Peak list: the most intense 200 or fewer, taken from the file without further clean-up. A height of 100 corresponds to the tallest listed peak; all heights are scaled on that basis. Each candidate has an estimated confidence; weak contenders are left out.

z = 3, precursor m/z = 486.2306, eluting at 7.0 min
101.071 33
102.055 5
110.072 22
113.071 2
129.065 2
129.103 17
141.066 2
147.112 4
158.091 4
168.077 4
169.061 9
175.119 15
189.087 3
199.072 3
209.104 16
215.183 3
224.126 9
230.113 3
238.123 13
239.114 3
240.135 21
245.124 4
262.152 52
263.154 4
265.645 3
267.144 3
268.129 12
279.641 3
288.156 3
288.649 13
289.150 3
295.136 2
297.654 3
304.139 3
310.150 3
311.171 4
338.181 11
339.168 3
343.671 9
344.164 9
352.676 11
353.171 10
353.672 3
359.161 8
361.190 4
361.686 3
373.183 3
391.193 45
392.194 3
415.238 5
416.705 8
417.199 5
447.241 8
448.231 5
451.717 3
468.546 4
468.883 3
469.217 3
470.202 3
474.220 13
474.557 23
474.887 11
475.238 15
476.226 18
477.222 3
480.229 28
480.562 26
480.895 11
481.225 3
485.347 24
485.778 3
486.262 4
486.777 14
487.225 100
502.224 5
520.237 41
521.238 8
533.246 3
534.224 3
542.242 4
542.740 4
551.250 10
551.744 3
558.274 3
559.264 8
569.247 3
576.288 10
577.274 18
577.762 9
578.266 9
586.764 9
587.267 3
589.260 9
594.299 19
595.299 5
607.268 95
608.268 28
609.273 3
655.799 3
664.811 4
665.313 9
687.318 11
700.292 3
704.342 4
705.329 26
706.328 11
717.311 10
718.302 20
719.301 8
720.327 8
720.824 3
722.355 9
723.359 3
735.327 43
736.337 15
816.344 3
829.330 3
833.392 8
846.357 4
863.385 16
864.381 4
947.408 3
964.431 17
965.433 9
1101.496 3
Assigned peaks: y5+ 607.268, y2+ 262.152, y3+ 391.193, y6+ 735.327, y4+ 520.237, a1+ 101.071, parent-H2O+++ 480.229, y5+ M+1 608.268, b7-NH3+ 705.329, parent-H2O+++ M+1 480.562, immonium H 110.072, y6-NH3+ 718.302, b6+ 594.299, b5-NH3+ 476.226, b6-NH3+ 577.274, y8+ 964.431, internal AH 209.104, y7+ 863.385, y1+ 175.119, b5-H2O+ 475.238, y6+ M+1 736.337, b5-H2O++ 238.123, b6-H2O++ 288.649, b3-NH3+ 268.129, b7-H2O++ 352.676, b7-NH3+ M+1 706.328, b4-H2O+ 338.181, parent-H2O+++ M+2 480.895, y9++ 551.250, b7-NH3++ 353.171, y6-H2O+ 717.311, b6-H2O+ 576.288, y10-H2O++ 577.762, y8+ M+1 965.433, b7+ 722.355, y5-H2O+ 589.260, b2-NH3+ 169.061, y10-H2O++ M+1 578.266, y10++ 586.764, b8-NH3+ 833.392, b8-H2O++ 416.705, y4+ M+1 521.238, y6-NH3+ M+1 719.301, y6-H2O++ 359.161, b6+ M+1 595.299, immonium E 102.055, b8-NH3++ 417.199, y4-H2O+ 502.224, y7-NH3+ 846.357, y12++ 664.811, y2+ M+1 263.154, y9-H2O++ 542.242, a2+ 158.091, y2-NH3+ 245.124, y9-H2O++ M+1 542.740, b7-H2O+ 704.342, y7+ M+1 864.381, b2-H2O+ 168.077, internal TQ 230.113, y3+ M+1 392.194, y10++ M+1 587.267, y8-NH3+ 947.408, y5+ M+2 609.273, b6-H2O++ M+1 289.150, y9+ 1101.496, y3-H2O+ 373.183, b3-H2O+ 267.144, b7++ 361.686, b7-NH3++ M+1 353.672, b4-NH3+ 339.168, b6++ 297.654, internal HT 239.114, b7+ M+1 723.359, parent-H2O+++ M+3 481.225, internal AHT 310.150, y5++ 304.139, y5-H2O++ 295.136
Assignment: QGVAHTQQSEESR, probability 99%
Mass error: -0.2 ppm; Explained intensity: 71%; Precursor neutral mass: 1455.670 Da; Stretches of unproven order: G2-V3

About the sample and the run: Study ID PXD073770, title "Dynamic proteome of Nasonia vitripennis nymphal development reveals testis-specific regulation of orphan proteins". In terms of species, the sample is from Nasonia vitripennis. Proteolytic enzyme: trypsin. The instrument in this experiment was Q Exactive HF.